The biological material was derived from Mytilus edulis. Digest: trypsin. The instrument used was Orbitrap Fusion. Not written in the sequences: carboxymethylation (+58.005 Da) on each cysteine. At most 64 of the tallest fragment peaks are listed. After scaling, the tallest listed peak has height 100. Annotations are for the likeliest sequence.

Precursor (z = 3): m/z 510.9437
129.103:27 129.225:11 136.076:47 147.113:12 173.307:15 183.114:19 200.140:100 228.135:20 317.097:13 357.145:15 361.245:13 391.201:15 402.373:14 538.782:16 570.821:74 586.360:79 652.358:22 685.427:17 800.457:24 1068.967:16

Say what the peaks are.
- y1, 147.113
- y3, 361.245
- y5, 586.360
- y6, 685.427
- y7, 800.457
- y10++, 570.821
- y11++, 652.358
- b2, 228.135
- b3, 391.201
- y1-H2O, 129.103
- a2, 200.140
- imm Y, 136.076

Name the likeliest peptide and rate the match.
NLYPDKDVPQTLK
Confidence: 99%